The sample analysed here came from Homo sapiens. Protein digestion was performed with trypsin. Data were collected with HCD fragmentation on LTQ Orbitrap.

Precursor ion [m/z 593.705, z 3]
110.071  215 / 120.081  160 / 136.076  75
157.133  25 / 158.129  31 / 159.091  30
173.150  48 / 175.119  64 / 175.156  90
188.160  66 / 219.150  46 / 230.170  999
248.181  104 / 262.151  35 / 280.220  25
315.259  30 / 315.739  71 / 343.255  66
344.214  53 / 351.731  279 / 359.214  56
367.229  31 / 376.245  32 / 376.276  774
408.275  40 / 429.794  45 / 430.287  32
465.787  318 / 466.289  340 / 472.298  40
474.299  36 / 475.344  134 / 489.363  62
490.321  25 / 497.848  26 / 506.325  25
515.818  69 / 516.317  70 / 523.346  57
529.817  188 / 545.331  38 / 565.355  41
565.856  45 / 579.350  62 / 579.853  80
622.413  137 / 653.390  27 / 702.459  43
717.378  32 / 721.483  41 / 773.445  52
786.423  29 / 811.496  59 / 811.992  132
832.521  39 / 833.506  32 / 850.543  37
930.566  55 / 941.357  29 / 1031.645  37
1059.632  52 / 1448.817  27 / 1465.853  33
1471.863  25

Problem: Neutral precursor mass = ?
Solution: Multiplying (m/z − 1.00728) by 3 gives a neutral mass of 1778.093 Da.

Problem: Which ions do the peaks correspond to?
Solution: y1 +K(+229.16) (376.276), y2 +V (475.344), y3 +F (622.413), y4 +V (721.483), b2 +(+229.16)-K(+229.16)D (702.459), b2++ (351.731), b3++ +I (408.275), b4 +D (930.566), b4++ (465.787), b5++ +Q (529.817), b6++ +V (579.350), y5-NH3 (832.521), y7-H2O (1059.632), Imm-F (120.081), cleaved tag (230.170), b4++ M+1 (466.289), b6++ M+1 (579.853)

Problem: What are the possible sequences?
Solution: (+229.16)-K(+229.16)DIDQVFVK(+229.16)
Confidence: high

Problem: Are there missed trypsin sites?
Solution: 1 missed, following K1.

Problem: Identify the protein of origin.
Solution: DNA-binding protein SMUBP-2 (IGHMBP2, P38935), residues 298 to 306.

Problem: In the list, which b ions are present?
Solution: b2, b3, b4, b5 and b6.

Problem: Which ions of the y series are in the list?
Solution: y1, y2, y3 and y4.